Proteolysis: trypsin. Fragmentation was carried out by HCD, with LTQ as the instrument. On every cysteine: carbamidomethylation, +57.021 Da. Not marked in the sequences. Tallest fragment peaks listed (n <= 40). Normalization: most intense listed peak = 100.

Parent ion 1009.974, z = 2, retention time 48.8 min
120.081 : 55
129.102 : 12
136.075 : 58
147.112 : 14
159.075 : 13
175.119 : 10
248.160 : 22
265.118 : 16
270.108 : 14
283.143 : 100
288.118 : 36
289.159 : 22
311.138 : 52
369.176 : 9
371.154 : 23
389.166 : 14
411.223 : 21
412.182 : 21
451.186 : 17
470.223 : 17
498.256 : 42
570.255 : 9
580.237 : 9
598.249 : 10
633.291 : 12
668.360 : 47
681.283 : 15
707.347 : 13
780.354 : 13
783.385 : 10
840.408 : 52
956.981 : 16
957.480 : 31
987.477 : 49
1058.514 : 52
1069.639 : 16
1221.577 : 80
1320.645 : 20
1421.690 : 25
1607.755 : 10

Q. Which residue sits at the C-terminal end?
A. K (lysine).

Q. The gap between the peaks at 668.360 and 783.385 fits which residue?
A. The spacing comes out at 115.025. That corresponds to aspartate (D), residue mass 115.027.

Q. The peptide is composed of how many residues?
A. A total of 18 residues.

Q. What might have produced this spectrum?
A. {"FYTGETVYAFGDGLSYTK": "very strong, 99%"}

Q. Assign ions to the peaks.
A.
- y1, 147.112
- y2, 248.160
- y3, 411.223
- y4, 498.256
- y6, 668.360
- y7, 783.385
- y8, 840.408
- y9, 987.477
- y10, 1058.514
- y11, 1221.577
- y12, 1320.645
- y13, 1421.690
- y15, 1607.755
- b2, 311.138
- b3, 412.182
- b5, 598.249
- y1-H2O, 129.102
- b5-H2O, 580.237
- b6-H2O, 681.283
- b7-H2O, 780.354
- a2, 283.143
- a5, 570.255
- TG internal, 159.075
- YT internal, 265.118
- TGE-H2O internal, 270.108
- TGE internal, 288.118
- TGET internal, 389.166
- imm. F, 120.081
- imm. Y, 136.075

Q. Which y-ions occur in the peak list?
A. y1, y2, y3, y4, y6, y7, y8, y9, y10, y11, y12, y13 and y15.